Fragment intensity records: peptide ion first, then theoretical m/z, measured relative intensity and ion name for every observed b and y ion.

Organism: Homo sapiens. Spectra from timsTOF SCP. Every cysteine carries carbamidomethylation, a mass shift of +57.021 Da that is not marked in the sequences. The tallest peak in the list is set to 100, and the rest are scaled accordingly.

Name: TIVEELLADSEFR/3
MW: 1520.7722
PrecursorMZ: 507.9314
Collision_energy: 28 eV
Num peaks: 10
322.187 56 y2
443.250 62 b4
451.230 61 y3
538.262 60 y4
572.293 23 b5
653.289 100 y5
685.377 29 b6
724.326 39 y6
837.410 51 y7
950.494 65 y8

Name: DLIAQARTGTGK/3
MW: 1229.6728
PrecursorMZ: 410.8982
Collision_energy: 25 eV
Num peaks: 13
229.118 39 b2
305.182 33 y3
345.698 59 y7++
362.203 28 y4
409.728 55 y8++
445.246 100 y9++
463.251 28 y5
501.788 82 y10++
558.330 46 y11++
619.352 21 y6
690.389 55 y7
818.448 34 y8
889.485 21 y9

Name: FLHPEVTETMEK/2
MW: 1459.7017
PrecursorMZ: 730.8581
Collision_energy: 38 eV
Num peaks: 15
261.160 31 b2
276.155 28 y2
398.219 100 b3
407.196 25 y3
508.244 6 y4
624.314 22 b5
637.286 19 y5
723.382 33 b6
738.334 19 y6
837.402 24 y7
953.473 3 b8
966.445 53 y8
1054.520 35 b9
1063.498 58 y9
1200.557 24 y10

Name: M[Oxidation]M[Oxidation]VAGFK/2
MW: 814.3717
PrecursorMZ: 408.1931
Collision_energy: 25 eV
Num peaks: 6
294.181 82 y2
295.078 79 b2
351.203 100 y3
394.146 50 b3
422.240 65 y4
521.308 85 y5

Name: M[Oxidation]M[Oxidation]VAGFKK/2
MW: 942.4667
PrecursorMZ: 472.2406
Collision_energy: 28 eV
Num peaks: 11
275.208 65 y2
295.078 45 b2
394.146 53 b3
422.276 50 y3
465.184 58 b4
479.298 39 y4
522.205 26 b5
550.335 100 y5
649.403 62 y6
796.439 43 y7
797.368 17 b7

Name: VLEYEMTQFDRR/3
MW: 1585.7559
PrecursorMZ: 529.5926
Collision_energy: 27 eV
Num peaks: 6
331.220 48 y2
446.247 46 y3
541.756 68 y8++
623.288 44 y9++
687.809 70 y10++
744.351 100 y11++